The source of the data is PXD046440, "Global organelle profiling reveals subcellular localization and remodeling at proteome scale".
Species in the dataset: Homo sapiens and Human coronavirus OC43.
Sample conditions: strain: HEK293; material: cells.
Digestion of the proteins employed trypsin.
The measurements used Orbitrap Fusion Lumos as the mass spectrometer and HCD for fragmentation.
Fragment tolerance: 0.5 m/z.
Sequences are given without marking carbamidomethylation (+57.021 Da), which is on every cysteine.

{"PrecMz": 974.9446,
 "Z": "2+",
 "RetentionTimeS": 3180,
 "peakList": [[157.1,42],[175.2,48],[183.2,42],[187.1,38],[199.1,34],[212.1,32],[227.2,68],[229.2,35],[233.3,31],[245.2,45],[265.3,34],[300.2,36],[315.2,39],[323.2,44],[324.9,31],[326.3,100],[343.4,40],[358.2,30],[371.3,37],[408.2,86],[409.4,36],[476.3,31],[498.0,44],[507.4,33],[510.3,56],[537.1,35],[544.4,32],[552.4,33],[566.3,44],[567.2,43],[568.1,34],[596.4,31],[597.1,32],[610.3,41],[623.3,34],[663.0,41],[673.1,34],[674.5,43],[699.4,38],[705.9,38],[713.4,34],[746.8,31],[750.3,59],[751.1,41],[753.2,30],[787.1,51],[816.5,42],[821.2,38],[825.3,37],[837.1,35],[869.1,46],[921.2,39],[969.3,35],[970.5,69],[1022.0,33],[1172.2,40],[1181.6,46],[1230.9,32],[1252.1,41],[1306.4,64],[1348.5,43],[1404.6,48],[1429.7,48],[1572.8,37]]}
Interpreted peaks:
- 229.2: y2 +PL
- 326.3: y3 +P
- 596.4: y6 +VNG
- 750.3: y8 +PG
- 408.2: b3 +YED
- 265.3: a2
Possible identities:
- YEDLCAFYHPGVNGPPL | 90%
Modified residues: only the fixed ones
Elemental formula: C90H125N21O26S
Monoisotopic mass: 1947.8825 Da
Error: -4.0 ppm
Matched intensity: 13%
Bond coverage: 5 of 16
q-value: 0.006
From protein: Proline-rich protein 3 (PRR3, P79522)
Protein positions: 172-188
Species: Homo sapiens
Order taken from the database: Y1-D3, L4-H9, P10-G11, V12-G14, P16-L17